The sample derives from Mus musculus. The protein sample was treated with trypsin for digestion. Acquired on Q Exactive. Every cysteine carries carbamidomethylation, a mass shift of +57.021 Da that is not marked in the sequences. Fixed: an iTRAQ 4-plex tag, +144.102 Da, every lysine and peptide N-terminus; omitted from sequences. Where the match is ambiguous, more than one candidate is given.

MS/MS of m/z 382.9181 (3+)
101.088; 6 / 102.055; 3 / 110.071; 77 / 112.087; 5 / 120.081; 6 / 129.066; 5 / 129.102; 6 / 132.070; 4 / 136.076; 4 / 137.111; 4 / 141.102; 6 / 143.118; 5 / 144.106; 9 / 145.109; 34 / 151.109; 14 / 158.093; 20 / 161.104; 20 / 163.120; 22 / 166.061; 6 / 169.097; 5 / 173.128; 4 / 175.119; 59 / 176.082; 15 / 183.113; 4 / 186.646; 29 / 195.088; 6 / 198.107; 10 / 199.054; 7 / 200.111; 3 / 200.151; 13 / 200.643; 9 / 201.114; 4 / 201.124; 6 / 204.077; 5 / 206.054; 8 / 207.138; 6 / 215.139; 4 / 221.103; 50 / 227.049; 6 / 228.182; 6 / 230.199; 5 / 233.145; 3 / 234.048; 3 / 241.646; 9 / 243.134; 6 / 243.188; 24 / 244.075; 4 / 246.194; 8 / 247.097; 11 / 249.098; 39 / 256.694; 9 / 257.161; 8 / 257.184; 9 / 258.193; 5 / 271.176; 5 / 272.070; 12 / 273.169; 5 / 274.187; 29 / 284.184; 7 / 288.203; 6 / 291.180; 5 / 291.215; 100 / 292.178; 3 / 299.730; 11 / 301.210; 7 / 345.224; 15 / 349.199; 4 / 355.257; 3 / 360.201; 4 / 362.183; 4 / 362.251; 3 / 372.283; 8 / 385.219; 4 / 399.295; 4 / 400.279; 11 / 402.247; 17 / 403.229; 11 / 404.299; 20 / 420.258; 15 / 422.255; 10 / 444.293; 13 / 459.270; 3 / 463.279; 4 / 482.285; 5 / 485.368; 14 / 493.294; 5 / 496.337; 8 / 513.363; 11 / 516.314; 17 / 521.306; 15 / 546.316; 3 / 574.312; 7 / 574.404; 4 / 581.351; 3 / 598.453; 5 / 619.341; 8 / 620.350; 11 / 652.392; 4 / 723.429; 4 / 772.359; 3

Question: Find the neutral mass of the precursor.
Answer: 1145.732 Da, which is the difference m/z − 1.00728 multiplied by 3.

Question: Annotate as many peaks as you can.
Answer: 291.215 = y1; 145.109 = tag ion; 274.187 = y1-NH3; 402.247 = y2-H2O; 420.258 = y2; 521.306 = y3; 151.109 = b1^2; 485.368 = a3; 513.363 = b3; 400.279 = b2; 403.229 = y2-NH3; 200.643 = b2^2; 257.184 = b3^2; 496.337 = b3-NH3; 372.283 = a2; 301.210 = b1; 112.087 = imm. R-NH3; 102.055 = imm. E

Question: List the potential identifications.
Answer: RVILTEK (confidence 99%)